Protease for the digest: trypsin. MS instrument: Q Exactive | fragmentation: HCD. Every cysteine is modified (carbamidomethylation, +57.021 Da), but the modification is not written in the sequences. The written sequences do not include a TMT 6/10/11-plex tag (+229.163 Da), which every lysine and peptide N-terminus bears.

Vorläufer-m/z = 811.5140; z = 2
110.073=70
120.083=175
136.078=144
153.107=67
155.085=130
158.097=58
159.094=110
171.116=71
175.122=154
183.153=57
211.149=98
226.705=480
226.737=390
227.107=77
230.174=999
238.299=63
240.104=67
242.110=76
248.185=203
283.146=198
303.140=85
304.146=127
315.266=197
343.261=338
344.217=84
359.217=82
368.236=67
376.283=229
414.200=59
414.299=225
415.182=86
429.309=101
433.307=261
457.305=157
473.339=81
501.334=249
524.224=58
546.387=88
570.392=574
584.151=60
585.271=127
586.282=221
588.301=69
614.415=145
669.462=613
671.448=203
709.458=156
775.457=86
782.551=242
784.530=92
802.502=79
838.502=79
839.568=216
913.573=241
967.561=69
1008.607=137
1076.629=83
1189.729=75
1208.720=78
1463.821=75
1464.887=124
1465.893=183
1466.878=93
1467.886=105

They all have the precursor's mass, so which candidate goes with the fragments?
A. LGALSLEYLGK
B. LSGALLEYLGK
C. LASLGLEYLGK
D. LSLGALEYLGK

C, which is LASLGLEYLGK.

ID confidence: 0.99
Peak labels:
376.283  y1
433.307  y2
546.387  y3
709.458  y4
838.502  y5
1008.607  y7
1208.720  y9
343.261  b1
414.299  b2
501.334  b3
614.415  b4
671.448  b5
784.530  b6
913.573  b7
1076.629  b8
1189.729  b9
315.266  a1
473.339  a3
802.502  p-H2O²⁺
136.078  imm Y
230.174  intact tag